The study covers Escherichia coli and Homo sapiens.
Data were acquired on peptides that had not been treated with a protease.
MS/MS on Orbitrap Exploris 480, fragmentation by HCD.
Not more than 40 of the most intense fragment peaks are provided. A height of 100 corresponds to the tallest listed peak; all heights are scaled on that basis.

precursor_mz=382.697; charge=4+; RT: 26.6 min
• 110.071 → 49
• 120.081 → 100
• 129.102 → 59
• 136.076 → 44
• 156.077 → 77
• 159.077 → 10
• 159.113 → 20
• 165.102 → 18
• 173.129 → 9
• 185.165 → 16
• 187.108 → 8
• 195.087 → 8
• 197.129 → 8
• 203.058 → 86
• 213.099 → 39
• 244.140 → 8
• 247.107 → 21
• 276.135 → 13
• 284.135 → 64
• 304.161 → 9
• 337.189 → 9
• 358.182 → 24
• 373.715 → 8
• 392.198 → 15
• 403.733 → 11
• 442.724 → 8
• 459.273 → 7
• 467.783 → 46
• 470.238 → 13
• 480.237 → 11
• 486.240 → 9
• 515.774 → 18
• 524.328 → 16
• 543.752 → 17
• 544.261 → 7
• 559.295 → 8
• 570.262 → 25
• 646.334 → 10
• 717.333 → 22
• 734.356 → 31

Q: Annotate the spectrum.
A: 156.08: y1, 213.10: y2, 284.14: y3, 470.24: y5, 244.14: b2, 358.18: b3, 570.26: b5, 717.33: b6, 480.24: b9++, 195.09: y2-H2O, 442.72: b8-H2O++, 159.11: int(VS-CO), 187.11: int(VS), 110.07: imm H, 120.08: imm F

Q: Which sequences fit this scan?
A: SRNPDFKGGVSVAGH (very strong)

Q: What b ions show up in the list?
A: b2, b3, b5, b6 and b9.